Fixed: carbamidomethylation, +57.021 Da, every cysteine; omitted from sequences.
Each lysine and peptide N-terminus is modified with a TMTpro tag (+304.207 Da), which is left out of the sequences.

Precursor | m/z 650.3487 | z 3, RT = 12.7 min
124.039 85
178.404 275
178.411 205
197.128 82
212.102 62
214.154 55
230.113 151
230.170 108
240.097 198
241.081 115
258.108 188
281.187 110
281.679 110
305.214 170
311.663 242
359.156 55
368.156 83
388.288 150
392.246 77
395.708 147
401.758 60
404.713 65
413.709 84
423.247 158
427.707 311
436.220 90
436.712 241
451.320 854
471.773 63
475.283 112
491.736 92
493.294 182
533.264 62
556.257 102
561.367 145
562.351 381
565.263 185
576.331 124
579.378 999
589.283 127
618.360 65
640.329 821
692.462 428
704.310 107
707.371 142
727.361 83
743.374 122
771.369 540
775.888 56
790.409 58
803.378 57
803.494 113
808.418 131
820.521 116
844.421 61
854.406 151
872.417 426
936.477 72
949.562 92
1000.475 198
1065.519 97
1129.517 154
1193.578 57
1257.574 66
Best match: STM[Oxidation]MTQEQIQK
Confidence: high
Mods: oxidation on M3; Theoretical neutral mass: 1948.0255 Da; Precursor mass error: -0.6 ppm; Explained intensity: 67%; Protein's organism: Homo sapiens; Observed mass: 1948.024 Da; Order not fixed by the main ion series: none
Interpreted peaks: 212.102 TQ-H2O internal; 230.113 TQ internal; 240.097 QE-H2O internal; 258.108 QE internal; 281.679 y2-NH3++; 305.214 tag ion; 359.156 TQE internal; 392.246 b1; 451.320 y1; 475.283 y5++; 493.294 b2; 561.367 y2-H2O; 562.351 y2-NH3; 576.331 b3-CH4SO; 579.378 y2; 640.329 b3; 692.462 y3; 707.371 b4-CH4SO; 743.374 a4; 771.369 b4; 803.494 y4-NH3; 808.418 b5-CH4SO; 820.521 y4; 844.421 a5; 854.406 b5-H2O; 872.417 b5; 936.477 b6-CH4SO; 949.562 y5; 1000.475 b6; 1065.519 b7-CH4SO; 1129.517 b7; 1193.578 b8-CH4SO; 1257.574 b8

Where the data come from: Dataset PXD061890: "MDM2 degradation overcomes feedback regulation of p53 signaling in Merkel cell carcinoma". Sample organism: Homo sapiens. Proteins were digested with trypsin. Instrument = Orbitrap Fusion Lumos; fragmentation = HCD.